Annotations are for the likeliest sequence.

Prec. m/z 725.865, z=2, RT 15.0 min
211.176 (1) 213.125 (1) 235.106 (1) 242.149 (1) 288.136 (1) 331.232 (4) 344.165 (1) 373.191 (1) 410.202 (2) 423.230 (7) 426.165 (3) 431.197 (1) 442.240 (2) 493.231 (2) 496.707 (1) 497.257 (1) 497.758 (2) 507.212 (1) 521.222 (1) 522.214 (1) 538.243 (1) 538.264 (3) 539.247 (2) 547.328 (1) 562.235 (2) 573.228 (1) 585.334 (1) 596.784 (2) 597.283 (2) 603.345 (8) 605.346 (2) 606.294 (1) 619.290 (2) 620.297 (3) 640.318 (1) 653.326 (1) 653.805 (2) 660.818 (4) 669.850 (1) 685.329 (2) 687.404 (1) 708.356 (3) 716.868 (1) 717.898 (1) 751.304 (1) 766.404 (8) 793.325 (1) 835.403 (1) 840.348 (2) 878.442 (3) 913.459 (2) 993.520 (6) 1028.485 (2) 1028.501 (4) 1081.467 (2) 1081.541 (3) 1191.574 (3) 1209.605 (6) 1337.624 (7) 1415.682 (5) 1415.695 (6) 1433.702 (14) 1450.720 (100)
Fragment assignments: -
Candidates: unidentified
Measured neutral mass: 1449.715 Da

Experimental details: Organism: Akkermansia muciniphila ATCC BAA-835. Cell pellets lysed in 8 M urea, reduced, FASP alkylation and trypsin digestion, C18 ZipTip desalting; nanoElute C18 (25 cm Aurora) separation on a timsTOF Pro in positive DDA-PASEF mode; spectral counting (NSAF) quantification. Experimental condition: strain: ATCC BAA-835; treatment: monoculture; medium: BHI base medium; material: cell pellet; time: 24 h. Enzymatic digestion was performed using trypsin. Measured on timsTOF Pro.